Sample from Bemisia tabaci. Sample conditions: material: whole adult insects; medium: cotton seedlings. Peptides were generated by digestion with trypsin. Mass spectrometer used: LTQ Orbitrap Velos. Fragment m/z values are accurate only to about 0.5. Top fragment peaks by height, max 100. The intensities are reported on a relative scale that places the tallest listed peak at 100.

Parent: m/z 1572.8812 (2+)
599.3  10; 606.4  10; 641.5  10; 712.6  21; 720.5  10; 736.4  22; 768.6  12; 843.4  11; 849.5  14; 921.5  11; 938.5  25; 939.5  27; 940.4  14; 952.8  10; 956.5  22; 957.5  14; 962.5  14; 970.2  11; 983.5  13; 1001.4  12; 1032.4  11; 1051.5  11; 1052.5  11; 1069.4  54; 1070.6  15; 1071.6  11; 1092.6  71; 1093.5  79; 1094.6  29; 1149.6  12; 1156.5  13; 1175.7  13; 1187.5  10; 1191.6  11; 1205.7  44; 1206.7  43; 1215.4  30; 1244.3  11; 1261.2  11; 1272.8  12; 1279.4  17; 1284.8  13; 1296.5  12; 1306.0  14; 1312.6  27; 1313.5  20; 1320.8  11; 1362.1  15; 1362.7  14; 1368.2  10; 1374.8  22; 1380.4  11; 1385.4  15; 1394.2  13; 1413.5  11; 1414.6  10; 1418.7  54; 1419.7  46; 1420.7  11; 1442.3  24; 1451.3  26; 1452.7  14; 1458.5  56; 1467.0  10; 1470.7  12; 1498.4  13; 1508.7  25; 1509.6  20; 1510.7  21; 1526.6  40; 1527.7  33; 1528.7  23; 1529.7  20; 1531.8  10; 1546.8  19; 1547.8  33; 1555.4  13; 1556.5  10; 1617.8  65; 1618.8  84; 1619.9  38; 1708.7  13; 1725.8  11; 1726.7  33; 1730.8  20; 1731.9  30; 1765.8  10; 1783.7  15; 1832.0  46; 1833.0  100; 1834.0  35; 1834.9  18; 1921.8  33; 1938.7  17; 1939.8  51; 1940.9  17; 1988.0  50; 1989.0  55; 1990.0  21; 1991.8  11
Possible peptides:
1) NDEELNKLLSGVTIAQ(deam)GGVLPNIQAVLLPK	0.50
2) NDEELNKLLSGVTIAQGGVLPN(deam)IQAVLLPK	0.15
3) NDEELN(deam)KLLSGVTIAQGGVLPNIQAVLLPK	0.10
Neutral mass: 3143.748 Da
Identified fragments, assuming the first: y18 (1833.0); y16 (1618.8); y10 (1092.6); y28++ (1458.5); y20 (1989.0); b9 (1069.4); y14 (1418.7); b19 (1939.8); y14 isotope (1419.7); y11 (1205.7); b14 (1526.6); y16 isotope (1619.9); y18 isotope (1834.0); b14 isotope (1527.7); b16 (1726.7); y15 (1547.8); b19-H2O (1921.8); y17 (1731.9); b12 (1312.6); b14-H2O (1508.7); y20 isotope (1990.0); b12 isotope (1313.5); b19 isotope (1940.9); b9 isotope (1070.6); b17 (1783.7); b16-H2O (1708.7); b10 (1156.5); y25++ (1272.8); b13 (1413.5); b13 isotope (1414.6); y11-H2O (1187.5); b17-H2O (1765.8)